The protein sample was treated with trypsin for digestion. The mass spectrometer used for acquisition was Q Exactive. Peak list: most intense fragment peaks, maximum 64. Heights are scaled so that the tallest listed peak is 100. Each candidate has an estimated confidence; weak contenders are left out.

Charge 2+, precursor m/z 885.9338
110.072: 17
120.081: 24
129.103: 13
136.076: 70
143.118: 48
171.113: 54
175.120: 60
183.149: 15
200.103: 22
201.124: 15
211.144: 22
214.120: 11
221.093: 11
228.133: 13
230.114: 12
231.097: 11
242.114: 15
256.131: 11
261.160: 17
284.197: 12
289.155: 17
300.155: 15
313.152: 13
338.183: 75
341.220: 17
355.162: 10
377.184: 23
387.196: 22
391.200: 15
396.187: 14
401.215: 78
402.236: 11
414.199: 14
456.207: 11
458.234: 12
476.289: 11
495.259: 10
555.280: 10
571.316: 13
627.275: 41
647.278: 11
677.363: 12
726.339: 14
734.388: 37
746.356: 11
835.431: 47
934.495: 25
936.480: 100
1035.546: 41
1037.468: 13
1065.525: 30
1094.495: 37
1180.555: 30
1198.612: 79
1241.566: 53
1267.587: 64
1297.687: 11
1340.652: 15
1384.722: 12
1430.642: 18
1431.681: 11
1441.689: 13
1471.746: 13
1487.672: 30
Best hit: GILGYSDEPLVSSDYR
Posterior probability: 99%
Elemental formula: C78H119N19O28 | Precursor mass error: +3.3 ppm | Intensity explained: 44% | Stretches of unproven order: G1-I2, P9-L10, S12-D14
Peak identities:
ion	m/z
imm Y	136.08
a2	143.12
b2	171.11
y1	175.12
internal-PL-CO	183.15
internal-PL	211.14
internal-GY	221.09
b3	284.20
y2	338.18
b4	341.22
y5	627.28
y6	726.34
y8	936.48
y9	1065.53
y10	1180.56
y11	1267.59
y12	1430.64
y13	1487.67
Likely also present: ADISSVYTVTGPLYER (2+, m/z 885.95): b3 300.16, y5 677.36, y6 734.39, y7 835.43, y9 1035.55, y10 1198.61, y11 1297.69, y12 1384.72, y13 1471.75